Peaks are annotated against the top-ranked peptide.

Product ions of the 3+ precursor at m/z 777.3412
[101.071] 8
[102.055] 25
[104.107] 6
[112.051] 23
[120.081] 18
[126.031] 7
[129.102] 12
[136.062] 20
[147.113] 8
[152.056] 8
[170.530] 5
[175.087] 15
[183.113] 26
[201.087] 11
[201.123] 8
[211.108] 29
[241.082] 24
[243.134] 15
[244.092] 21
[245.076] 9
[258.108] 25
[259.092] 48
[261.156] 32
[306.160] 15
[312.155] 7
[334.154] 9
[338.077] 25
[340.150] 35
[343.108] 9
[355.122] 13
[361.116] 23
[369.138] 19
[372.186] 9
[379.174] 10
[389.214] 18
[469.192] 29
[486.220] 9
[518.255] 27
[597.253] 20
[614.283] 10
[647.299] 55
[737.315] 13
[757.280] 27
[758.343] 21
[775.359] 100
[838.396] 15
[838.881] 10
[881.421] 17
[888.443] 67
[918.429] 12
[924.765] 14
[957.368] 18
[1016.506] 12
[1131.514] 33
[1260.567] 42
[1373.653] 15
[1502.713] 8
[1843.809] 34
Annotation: 147.11 (y1 +K), 261.16 (y2 +N), 389.21 (y3 +Q), 518.26 (y4 +E), 647.30 (y5 +E), 775.36 (y6 +Q), 888.44 (y7 +L), 1016.51 (y8 +Q), 1260.57 (y10 +ED), 1373.65 (y11 +L), 1502.71 (y12 +E), 211.11 (b2 +(-17.03)-QV), 340.15 (b3 +E), 469.19 (b4 +E), 597.25 (b5 +Q), 757.28 (b6 +C(+57.02)), 957.37 (b8 +AE), 129.10 (y1-H2O), 372.19 (y3-NH3), 379.17 (y6-H2O++), 1843.81 (y15-H2O), 183.11 (a2), 312.16 (a3), 201.09 (internal AE), 241.08 (internal EE-H2O), 243.13 (internal EL), 244.09 (internal DQ), 245.08 (internal ED), 258.11 (internal EQ), 259.09 (internal EE), 343.11 (internal C(+57.02)AE-H2O), 361.12 (internal C(+57.02)AE), 486.22 (internal VEEQ), 101.07 (Q immonium), 102.06 (E immonium)
Shortlist: {"(-17.03)-QVEEQC(+57.02)AELEDQLQEEQNK": "99%"}
Modified residues: cyclisation to pyroglutamate on the N-terminus and carbamidomethylation on C6
Calculated mass: 2329.0016 Da
Share of listed intensity explained: 72%
Neutral mass: 2329.002 Da

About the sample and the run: The origin of the sample is Exaiptasia diaphana. Sample conditions: material: whole anemones; extract: TiO2 phosphopeptide enrichment after high pH fractionation. The proteins underwent trypsin digestion. Multiply charged fragments may be listed at their singly charged m/z, since the data were charge-deconvoluted.